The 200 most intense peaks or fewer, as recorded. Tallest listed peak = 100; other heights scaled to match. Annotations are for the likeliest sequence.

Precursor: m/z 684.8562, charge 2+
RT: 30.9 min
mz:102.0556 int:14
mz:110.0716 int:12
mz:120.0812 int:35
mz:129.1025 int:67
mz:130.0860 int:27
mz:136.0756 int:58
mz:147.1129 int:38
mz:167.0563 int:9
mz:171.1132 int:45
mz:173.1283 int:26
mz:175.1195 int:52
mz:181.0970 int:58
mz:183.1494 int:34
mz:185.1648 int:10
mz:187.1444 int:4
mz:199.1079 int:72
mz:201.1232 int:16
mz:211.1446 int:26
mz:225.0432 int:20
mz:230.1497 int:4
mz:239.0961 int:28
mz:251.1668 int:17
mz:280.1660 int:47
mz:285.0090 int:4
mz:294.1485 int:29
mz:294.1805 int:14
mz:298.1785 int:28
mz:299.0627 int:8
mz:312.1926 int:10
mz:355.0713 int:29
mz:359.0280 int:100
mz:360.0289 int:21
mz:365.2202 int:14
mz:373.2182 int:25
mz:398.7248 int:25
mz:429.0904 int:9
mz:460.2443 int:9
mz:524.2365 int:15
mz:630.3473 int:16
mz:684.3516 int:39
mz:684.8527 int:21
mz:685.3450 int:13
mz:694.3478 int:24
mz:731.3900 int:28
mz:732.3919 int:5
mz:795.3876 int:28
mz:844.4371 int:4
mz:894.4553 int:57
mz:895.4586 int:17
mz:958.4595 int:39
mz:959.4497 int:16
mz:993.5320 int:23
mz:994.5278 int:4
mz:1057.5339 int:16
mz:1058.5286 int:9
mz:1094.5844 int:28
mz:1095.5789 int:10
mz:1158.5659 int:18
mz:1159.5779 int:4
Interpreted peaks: y_1 +K = 147.1129 | y_2 +M[+15.9949] = 294.1485 | y_4 +TE = 524.2365 | y_6 +GL = 694.3478 | y_7 +T = 795.3876 | y_8 +Y = 958.4595 | y_9 +V = 1057.5339 | y_10 +T = 1158.5659 | b_2 +IP = 211.1446 | b_3 +T = 312.1926 | y_1-H2O = 129.1025 | y_1-NH3 = 130.0860 | y_2-CH4SO = 230.1497 | y_4-CH4SO = 460.2443 | y_6-CH4SO = 630.3473 | y_7-CH4SO = 731.3900 | y_8-CH4SO = 894.4553 | y_9-CH4SO = 993.5320 | b_3-H2O = 294.1805 | a_2 = 183.1494 | internal PTV-H2O = 280.1660 | internal PTV = 298.1785 | E immonium = 102.0556 | Y immonium = 136.0756 | y_7-CH4SO M+1 = 732.3919 | y_8-CH4SO M+1 = 895.4586 | y_9-CH4SO M+1 = 994.5278 | y_9 M+1 = 1058.5286 | y_10 M+1 = 1159.5779
Candidate peptides: {"IPTVYTGLTEM[+15.9949]K": "99%"}
Molecular formula: C61H101N13O20S
Theoretical neutral mass: 1367.7007 Da
Precursor mass error: -2.0 ppm
Bonds covered: 8 of 11
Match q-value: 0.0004
Protein's organism: Leishmania mexicana
Precursor neutral mass: 1367.698 Da
Stretches of unproven order: I1-P2, G7-L8, T9-E10

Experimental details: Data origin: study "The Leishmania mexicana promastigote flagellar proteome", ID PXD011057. Material from Leishmania mexicana MHOM/GT/2001/U1103 was analysed. Calcium shock and shearing, sucrose gradient centrifugation, 1% octylglucoside soluble/insoluble split; SDS-PAGE lanes cut into eight gel slices, TCEP/iodoacetamide, PNGase F deglycosylation, trypsin digestion, C18 desalting; Ultimate 3000 RSLCnano coupled to Q Exactive Orbitrap. Recorded for this sample: run type: fraction series; time: promastigote stage; material: deflagellated cell bodies; extract: detergent-soluble (1% octylglucoside supernatant); fraction: gel slice 3. Protease for the digest: trypsin. What were the spectra measured on? Q Exactive.